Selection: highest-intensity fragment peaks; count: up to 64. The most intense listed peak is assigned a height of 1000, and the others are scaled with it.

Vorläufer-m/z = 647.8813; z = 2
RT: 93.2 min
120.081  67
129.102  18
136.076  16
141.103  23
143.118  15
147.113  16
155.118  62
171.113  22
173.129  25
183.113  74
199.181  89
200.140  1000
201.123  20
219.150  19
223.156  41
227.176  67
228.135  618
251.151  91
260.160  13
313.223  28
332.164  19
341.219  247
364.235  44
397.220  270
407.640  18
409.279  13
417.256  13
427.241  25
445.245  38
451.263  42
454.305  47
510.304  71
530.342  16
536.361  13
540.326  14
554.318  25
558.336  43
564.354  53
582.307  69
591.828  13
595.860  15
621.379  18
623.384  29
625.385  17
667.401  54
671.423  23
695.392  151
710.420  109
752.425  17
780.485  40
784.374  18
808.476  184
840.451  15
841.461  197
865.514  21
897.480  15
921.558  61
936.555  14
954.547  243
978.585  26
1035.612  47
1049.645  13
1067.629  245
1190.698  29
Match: NIILMSLLHLGA - almost certain
Chemical formula: C59H103N15O15S
Explained intensity: 75%
Bonds covered: 8 of 11
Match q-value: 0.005
Protein: Stearoyl-CoA desaturase (SCD, O00767)
Observed mass: 1293.748 Da
What each peak is:
120.081  67 <unknown>
129.102  18 <unknown>
136.076  16 <unknown>
141.103  23 <unknown>
143.118  15 <internal LG-CO>
147.113  16 <unknown>
155.118  62 <unknown>
171.113  22 <internal LG>
173.129  25 <internal SL-CO>
183.113  74 <internal SL-H2O>
199.181  89 <internal II-CO>
200.140  1000 <a2>
201.123  20 <internal SL>
219.150  19 <unknown>
223.156  41 <internal LH-CO>
227.176  67 <internal II>
228.135  618 <b2>
251.151  91 <internal LH>
260.160  13 <y3>
313.223  28 <a3>
332.164  19 <internal LMS>
341.219  247 <b3>
364.235  44 <internal LLH>
397.220  270 <y4>
407.640  18 <unknown>
409.279  13 <unknown>
417.256  13 <unknown>
427.241  25 <unknown>
445.245  38 <internal ILMS>
451.263  42 <internal SLLH>
454.305  47 <b4>
510.304  71 <y5>
530.342  16 <unknown>
536.361  13 <unknown>
540.326  14 <unknown>
554.318  25 <unknown>
558.336  43 <unknown>
564.354  53 <unknown>
582.307  69 <unknown>
591.828  13 <unknown>
595.860  15 <unknown>
621.379  18 <unknown>
623.384  29 <y6>
625.385  17 <unknown>
667.401  54 <unknown>
671.423  23 <unknown>
695.392  151 <unknown>
710.420  109 <y7>
752.425  17 <unknown>
780.485  40 <unknown>
784.374  18 <unknown>
808.476  184 <unknown>
840.451  15 <unknown>
841.461  197 <y8>
865.514  21 <unknown>
897.480  15 <unknown>
921.558  61 <unknown>
936.555  14 <unknown>
954.547  243 <y9>
978.585  26 <unknown>
1035.612  47 <b9>
1049.645  13 <unknown>
1067.629  245 <y10>
1190.698  29 <unknown>

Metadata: The specimen is from Homo sapiens. Recorded for this sample: material: kidney cells; treatment: proteasome inhibitor MG132; dose: 1 mM; time: 16 hours; medium: SILAC DMEM with 10% dialyzed fetal bovine serum; extract: K-ε-GG ubiquitin remnant peptide enrichment; method: SILAC (heavy Arg10/Lys6 vs light), Orbitrap Elite; silac mix: ASB11 overexpression (heavy) vs empty vector (light). Digested with trypsin. Fragmentation used: HCD.